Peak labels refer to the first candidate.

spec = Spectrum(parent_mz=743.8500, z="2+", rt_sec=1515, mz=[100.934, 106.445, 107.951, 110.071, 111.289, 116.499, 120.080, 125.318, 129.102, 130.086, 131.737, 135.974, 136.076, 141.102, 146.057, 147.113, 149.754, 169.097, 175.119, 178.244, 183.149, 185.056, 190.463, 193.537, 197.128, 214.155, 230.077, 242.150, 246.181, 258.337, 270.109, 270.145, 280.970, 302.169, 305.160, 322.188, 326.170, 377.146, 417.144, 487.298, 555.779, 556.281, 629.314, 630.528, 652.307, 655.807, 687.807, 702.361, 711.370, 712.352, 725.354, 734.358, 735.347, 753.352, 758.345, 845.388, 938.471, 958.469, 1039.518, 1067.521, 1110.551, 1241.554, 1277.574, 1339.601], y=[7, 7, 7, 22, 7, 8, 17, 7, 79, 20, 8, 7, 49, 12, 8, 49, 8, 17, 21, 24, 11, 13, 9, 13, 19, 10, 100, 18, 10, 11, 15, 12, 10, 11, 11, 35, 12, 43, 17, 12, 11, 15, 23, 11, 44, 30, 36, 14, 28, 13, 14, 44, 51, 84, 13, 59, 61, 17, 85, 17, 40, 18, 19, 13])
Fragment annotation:
mz,ion
120.08,immonium F
175.12,y_1
230.08,b_2
305.16,y_2-NH3
322.19,y_2
377.15,b_3
555.78,y_10²⁺
556.28,y_10²⁺ isotope
629.31,y_11²⁺
652.31,y_5
938.47,y_8
1039.52,y_9
1110.55,y_10
Rank 1: DNFATKTGSNEFR
Assignment confidence: strong, 95%
Could also be: none
PTMs: none; Calculated monoisotopic mass: 1485.6848 Da; Error: +0.4 ppm; Matched intensity: 33%; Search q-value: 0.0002; Protein: Uncharacterized protein (CTM59_05620, A0A2M8TNQ5); Position in protein: 878-890; Taxon: Prevotella intermedia; Observed mass: 1485.685 Da; Order not fixed by the main ion series: D1-N2, K6-G8, S9-E11

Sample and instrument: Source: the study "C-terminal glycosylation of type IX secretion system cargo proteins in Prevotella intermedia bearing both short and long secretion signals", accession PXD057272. Origin (species): Prevotella intermedia ATCC 25611 = DSM 20706. Recorded for this sample: strain: ATCC 25611; medium: brain-heart infusion and tryptic soy broth with hemin, vitamin K and cysteine; time: 24 h growth. The proteins were cleaved with trypsin. Recorded on Orbitrap Fusion Lumos.